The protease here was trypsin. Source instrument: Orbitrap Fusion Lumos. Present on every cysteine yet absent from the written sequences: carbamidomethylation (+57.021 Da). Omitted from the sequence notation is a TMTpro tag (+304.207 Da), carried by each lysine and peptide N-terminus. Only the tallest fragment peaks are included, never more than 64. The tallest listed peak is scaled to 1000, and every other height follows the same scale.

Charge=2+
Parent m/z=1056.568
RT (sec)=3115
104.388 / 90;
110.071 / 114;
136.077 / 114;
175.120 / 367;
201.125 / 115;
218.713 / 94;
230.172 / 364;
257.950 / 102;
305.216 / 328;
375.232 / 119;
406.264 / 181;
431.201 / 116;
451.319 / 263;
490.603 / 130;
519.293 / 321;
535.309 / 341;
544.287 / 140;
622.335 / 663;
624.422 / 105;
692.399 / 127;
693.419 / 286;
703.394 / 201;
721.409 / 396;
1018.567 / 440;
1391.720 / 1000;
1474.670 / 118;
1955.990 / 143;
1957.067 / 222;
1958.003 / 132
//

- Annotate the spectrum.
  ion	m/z
y1	175.120
y3	375.232
y5	519.293
y10	1018.567
y13	1391.720
b1	406.264
b2	535.309
b3	622.335
b4	721.409
b4-H2O	703.394
a4	693.419
internal LS	201.125
cleaved tag	305.216

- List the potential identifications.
  TESVPFEGLLSEGSSIR
Confidence: firm